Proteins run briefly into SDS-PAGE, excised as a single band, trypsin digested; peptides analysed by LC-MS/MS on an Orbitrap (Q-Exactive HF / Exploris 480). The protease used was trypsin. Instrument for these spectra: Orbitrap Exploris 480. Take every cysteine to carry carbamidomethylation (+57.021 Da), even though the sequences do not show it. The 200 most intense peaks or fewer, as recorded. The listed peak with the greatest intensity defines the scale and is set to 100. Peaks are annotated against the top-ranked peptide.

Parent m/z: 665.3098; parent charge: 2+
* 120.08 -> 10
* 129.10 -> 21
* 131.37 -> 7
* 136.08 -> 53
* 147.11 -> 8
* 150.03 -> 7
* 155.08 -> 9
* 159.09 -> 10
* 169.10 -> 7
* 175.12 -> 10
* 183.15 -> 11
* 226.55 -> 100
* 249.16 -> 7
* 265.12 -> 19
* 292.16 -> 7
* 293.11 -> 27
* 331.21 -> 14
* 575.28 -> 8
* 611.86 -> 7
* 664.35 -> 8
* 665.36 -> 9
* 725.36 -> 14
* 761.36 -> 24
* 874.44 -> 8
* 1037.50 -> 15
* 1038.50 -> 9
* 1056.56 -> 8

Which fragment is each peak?
y1 (175.12) | y3 (331.21) | y5 (575.28) | y6 (761.36) | y7 (874.44) | y8 (1037.50) | b2 (293.11) | a2 (265.12) | Y immonium (136.08) | W immonium (159.09) | y8 13C (1038.50)

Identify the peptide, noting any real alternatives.
YEYLWEDGVR
Confidence: 0.99

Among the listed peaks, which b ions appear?
b2.

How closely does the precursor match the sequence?
theoretical_mz=665.3091; error=+1.0 ppm.